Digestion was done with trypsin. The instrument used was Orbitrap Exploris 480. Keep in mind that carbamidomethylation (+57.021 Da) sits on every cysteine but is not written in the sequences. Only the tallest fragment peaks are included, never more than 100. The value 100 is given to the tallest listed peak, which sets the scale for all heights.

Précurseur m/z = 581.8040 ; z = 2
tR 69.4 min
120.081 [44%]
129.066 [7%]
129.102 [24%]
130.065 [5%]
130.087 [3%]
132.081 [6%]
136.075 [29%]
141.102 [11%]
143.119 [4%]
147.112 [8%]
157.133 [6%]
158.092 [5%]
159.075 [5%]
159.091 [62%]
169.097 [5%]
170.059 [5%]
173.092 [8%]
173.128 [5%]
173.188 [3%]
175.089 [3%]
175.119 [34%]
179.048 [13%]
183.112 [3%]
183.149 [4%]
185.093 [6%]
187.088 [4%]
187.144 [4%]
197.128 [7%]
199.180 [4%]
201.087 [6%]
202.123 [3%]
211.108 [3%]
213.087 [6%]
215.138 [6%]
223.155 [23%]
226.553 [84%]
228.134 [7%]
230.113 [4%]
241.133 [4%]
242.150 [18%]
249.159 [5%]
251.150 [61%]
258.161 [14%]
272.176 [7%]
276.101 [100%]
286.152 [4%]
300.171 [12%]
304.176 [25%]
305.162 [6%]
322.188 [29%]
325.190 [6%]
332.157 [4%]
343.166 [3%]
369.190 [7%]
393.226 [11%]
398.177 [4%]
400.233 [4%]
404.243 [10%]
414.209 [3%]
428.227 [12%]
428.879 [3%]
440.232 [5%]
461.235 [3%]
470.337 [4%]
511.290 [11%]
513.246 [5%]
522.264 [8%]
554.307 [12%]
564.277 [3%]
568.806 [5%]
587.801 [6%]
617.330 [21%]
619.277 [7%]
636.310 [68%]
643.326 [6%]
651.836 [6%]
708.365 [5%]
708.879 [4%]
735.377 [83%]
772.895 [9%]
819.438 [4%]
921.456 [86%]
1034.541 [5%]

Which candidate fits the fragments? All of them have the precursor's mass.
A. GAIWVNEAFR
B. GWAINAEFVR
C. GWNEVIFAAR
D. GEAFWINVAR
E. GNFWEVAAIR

A, that is, GAIWVNEAFR. Matched fragment ions of the b and y series: 12 for A, 3 for B, 1 for C, 1 for D and 1 for E.

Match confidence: very strong, 99%
Fragment ions:
175.119: y1+
322.188: y2+
393.226: y3+
522.264: y4+
636.310: y5+
735.377: y6+
921.456: y7+
461.235: y7++
1034.541: y8+
129.066: b2+
242.150: b3+
428.227: b4+
158.092: y1-NH3+
304.176: y2-H2O+
305.162: y2-NH3+
619.277: y5-NH3+
400.233: a4+
173.092: int. EA-CO
201.087: int. EA
258.161: int. WV-CO
272.176: int. IW-CO
286.152: int. WV
300.171: int. IW
120.081: Imm-F
159.091: Imm-W